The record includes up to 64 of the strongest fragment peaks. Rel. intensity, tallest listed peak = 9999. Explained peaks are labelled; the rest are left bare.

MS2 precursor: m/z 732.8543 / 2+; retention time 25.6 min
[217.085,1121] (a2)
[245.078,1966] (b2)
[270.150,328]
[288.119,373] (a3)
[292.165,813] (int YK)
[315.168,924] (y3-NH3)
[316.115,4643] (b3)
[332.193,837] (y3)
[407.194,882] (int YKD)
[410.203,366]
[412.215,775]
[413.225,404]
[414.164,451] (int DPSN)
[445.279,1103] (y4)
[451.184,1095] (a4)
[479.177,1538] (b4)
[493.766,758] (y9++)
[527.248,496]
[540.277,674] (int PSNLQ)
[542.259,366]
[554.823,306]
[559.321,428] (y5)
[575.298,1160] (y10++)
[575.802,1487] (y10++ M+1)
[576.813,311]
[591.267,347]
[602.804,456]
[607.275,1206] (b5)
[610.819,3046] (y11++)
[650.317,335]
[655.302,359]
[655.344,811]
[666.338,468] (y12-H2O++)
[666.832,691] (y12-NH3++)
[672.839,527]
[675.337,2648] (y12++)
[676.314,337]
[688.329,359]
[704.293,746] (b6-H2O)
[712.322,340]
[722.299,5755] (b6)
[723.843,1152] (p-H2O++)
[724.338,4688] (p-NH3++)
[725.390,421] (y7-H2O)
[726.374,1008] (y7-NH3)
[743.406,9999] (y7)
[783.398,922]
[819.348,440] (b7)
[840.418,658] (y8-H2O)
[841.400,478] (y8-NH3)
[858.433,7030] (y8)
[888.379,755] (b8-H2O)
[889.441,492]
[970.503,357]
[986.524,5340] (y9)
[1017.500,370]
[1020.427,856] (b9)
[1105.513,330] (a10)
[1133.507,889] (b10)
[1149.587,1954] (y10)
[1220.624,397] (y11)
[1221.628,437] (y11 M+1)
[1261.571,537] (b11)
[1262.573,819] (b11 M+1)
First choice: DEAYKDPSNLQGK, very high, 99%
Mods: none | Elemental formula: C62H97N17O24 | Monoisotopic mass: 1463.6892 Da | Precursor mass error: +3.3 ppm | From protein: Spectrin alpha chain, non-erythrocytic 1 (SPTAN1, Q13813) | Taxon: Homo sapiens | Stretches of unproven order: G12-K13

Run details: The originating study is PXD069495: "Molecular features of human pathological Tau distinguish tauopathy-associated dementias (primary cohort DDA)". Sample from Homo sapiens. Sample conditions: material: cerebral cortex; clinical group: Alzheimer disease; extract: sarkosyl-insoluble fraction. Protein cleavage by trypsin. The measurements were made on timsTOF Pro.